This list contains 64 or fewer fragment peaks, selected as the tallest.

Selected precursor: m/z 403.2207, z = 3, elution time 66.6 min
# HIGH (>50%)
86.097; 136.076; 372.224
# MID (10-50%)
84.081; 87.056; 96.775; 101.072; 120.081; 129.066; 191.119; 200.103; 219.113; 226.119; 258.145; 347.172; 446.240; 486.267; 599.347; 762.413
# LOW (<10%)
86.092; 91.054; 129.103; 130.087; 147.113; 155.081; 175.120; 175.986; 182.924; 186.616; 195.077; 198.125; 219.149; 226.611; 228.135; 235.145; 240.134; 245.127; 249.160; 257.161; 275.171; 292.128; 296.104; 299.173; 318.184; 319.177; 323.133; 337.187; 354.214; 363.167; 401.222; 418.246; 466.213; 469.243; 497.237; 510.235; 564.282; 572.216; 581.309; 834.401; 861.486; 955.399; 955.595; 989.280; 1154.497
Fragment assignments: 147.113 [y1 +K], 275.171 [y2 +Q], 372.224 [y3 +P], 186.616 [y3 2+], 486.267 [y4 +N], 599.347 [y5 +I], 762.413 [y6 +Y], 861.486 [y7 +V], 129.066 [b2 +GA], 200.103 [b3 +A], 347.172 [b4 +F], 446.240 [b5 +V], 129.103 [y1-H2O], 130.087 [y1-NH3], 257.161 [y2-H2O], 258.145 [y2-NH3], 354.214 [y3-H2O], 469.243 [y4-NH3], 101.072 [a2], 319.177 [a4], 418.246 [a5], 191.119 [internal AF-CO], 198.125 [internal PQ-CO], 219.113 [internal AF], 226.119 [internal PQ], 228.135 [internal IN], 318.184 [internal AFV], 84.081 [K-NH3 immonium], 86.097 [L/I immonium], 87.056 [N immonium], 120.081 [F immonium], 136.076 [Y immonium]
Plausible peptides:
* GAAFVYINPQK	99%
Molecular formula: C57H86N14O15
Calculated monoisotopic mass: 1206.6397 Da
Precursor mass error: +0.5 ppm
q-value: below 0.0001
Source protein: Cell wall-binding protein YqgA (yqgA, P54484)
Residues: 131-141
Species: Bacillus subtilis
Precursor neutral mass: 1206.640 Da
Order taken from the database: G1-A2

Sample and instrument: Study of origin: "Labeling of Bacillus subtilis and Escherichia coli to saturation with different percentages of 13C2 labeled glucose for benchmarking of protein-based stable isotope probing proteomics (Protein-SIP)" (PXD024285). The study covers Escherichia coli and Bacillus subtilis subsp. subtilis 6051-HGW. Experimental condition: strain: ATCC 6051; material: cells; medium: Bacillus minimal medium with glucose; treatment: glucose-2-13C labeling; dose: 0% 13C2 glucose (natural abundance). The digesting enzyme was trypsin. Instrument = Q Exactive Plus; fragmentation = HCD.